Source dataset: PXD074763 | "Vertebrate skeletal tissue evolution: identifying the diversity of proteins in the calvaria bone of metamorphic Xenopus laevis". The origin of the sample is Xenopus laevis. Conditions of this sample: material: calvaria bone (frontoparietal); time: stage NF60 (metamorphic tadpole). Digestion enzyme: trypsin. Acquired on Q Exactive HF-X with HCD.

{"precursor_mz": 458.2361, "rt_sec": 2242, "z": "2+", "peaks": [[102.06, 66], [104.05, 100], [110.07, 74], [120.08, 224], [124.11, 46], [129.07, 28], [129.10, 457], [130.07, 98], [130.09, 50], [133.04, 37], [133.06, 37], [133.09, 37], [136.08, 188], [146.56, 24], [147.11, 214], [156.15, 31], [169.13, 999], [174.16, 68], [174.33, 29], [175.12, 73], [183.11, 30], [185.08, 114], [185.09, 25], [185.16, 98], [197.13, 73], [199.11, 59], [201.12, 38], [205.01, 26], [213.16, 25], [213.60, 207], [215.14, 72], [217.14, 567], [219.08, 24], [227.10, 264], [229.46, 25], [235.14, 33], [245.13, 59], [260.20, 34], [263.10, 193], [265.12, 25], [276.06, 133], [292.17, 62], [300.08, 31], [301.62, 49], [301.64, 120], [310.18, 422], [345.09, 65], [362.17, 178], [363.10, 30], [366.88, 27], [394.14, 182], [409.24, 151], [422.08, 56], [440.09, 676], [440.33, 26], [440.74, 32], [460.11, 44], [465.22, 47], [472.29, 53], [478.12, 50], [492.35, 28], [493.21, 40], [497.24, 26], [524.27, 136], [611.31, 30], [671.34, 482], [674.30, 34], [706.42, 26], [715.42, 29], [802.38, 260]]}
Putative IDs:
#1 LMFDVYK | 99%
PTMs: none | Formula: C44H66N8O11S | Error: +0.5 ppm | Intensity explained: 45% | Bond coverage: 6 of 6 | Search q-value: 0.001
Annotation: 104.05 -> imm(M), 120.08 -> imm(F), 129.10 -> y1-18, 130.09 -> y1-17, 136.08 -> imm(Y), 147.11 -> y1, 217.14 -> a2, 245.13 -> b2, 292.17 -> y2-18, 310.18 -> y2, 362.17 -> internal FDV, 394.14 -> internal MFD, 409.24 -> y3, 493.21 -> internal MFDV, 524.27 -> y4, 671.34 -> y5, 802.38 -> y6